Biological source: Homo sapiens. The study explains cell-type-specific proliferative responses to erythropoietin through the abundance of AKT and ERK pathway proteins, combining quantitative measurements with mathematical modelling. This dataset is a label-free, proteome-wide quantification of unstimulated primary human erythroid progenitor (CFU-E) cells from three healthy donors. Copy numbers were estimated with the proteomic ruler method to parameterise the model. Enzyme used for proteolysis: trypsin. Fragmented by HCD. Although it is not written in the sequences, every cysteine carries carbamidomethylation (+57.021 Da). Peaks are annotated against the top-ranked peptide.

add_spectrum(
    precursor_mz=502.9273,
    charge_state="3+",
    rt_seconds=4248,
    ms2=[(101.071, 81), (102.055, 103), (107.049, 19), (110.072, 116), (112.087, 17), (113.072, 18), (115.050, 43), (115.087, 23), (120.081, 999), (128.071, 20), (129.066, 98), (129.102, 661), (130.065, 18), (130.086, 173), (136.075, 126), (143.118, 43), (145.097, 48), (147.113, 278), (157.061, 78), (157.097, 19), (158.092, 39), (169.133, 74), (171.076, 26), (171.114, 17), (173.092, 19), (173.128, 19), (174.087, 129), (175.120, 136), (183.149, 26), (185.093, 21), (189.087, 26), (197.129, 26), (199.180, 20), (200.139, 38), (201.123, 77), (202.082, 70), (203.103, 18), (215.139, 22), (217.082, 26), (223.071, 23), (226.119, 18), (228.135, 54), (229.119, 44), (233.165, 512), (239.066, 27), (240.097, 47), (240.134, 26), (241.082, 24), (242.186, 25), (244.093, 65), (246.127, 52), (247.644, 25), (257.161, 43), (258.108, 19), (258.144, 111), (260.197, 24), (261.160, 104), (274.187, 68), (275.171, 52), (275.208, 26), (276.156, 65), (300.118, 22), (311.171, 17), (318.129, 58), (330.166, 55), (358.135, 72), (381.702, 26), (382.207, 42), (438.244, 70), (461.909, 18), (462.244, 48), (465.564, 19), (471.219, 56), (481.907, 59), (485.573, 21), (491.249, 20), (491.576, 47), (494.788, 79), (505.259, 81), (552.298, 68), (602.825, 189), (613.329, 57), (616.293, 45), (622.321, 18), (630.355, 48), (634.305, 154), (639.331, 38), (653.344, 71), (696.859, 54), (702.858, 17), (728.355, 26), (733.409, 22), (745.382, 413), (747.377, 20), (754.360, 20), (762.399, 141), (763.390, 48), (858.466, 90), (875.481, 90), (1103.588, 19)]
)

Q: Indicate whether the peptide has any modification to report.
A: Negative.

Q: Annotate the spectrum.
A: y_1 +K 147.11, y_2 +E 276.16, y_4 +TQ 505.26, y_5 +E 634.31, y_6 +K 762.40, y_6++ 381.70, y_7 +L 875.48, y_7++ 438.24, y_8++ +I 494.79, y_9 +D 1103.59, y_9++ 552.30, y_10++ +T 602.83, y_11++ +T 653.34, y_12++ +S 696.86, b_2 +NS 202.08, b_7 745.38, y_1-H2O 129.10, y_1-NH3 130.09, y_2-H2O 258.14, y_5-H2O 616.29, y_7-NH3 858.47, b_7-NH3 728.36, a_2 174.09, int(TTD-H2O) 300.12, int(TTD) 318.13, int(TDI) 330.17, immonium Q 101.07, immonium E 102.06

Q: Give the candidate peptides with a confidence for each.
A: NSTTDILKETQEK [99%]

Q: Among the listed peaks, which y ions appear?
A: y1, y2, y4, y5, y6, y7, y8, y9, y10, y11 and y12.

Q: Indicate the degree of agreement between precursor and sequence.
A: The mass error is +1.8 ppm, as the calculated m/z is 502.9264.

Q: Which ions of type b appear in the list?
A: b2 and b7.